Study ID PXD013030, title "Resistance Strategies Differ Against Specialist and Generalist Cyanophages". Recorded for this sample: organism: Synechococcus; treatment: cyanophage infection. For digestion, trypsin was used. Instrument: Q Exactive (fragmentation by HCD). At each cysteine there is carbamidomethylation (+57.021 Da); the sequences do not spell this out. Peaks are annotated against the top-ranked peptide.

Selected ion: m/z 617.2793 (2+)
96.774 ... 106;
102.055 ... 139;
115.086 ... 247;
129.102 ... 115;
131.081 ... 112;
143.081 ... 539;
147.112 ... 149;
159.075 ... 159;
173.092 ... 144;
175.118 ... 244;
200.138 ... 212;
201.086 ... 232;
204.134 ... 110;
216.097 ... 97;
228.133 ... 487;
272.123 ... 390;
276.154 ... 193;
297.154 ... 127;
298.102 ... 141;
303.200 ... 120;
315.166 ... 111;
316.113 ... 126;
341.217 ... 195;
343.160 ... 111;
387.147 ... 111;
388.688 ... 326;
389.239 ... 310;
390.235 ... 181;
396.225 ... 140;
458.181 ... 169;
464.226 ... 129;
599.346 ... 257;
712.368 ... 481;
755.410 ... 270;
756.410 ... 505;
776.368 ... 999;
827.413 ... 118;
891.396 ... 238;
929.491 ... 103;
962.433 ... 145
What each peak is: 776.368 = y7, 143.081 = b2, 712.368 = y7-CH4SO, 272.123 = b3, 388.688 = y7++, 115.086 = a2, 175.118 = y1, 891.396 = y8, 458.181 = b5, 962.433 = y9, 298.102 = internal EAD-H2O, 102.055 = imm E, 464.226 = y4, 316.113 = internal EAD, 315.166 = a4, 387.147 = internal AEAD, 343.160 = b4
Best match: AAEADPSQAAM(ox)R (0.99)
PTMs: oxidation on M11
Chemical formula: C48H80N16O20S
Calculated monoisotopic mass: 1232.5456 Da
Precursor mass error: -1.2 ppm
Cleavages seen: 6 of 11